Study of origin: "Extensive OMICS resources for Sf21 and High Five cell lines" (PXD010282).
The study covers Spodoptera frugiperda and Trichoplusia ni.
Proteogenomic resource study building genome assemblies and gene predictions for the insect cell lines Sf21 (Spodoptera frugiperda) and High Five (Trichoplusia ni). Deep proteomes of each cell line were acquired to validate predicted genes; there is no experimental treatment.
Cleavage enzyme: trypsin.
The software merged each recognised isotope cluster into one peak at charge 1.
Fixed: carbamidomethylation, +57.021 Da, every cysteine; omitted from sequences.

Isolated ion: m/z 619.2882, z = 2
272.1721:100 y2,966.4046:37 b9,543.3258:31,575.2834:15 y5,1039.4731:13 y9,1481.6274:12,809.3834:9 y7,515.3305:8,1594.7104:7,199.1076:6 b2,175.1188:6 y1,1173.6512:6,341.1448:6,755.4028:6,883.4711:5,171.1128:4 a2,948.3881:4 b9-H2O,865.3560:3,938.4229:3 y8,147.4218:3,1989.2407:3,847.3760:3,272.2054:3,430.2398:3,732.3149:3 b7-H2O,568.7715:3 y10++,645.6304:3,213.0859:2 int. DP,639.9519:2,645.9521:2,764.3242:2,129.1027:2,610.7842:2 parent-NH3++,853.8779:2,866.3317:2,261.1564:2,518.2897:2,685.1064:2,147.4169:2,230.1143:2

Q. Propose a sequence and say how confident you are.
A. TPTESFSTDPR [99%]

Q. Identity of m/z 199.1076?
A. m/z 199.1076 = b2; the first 2 residues (TP), charge 1+.

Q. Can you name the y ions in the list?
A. y1, y2, y5, y7, y8, y9 and y10.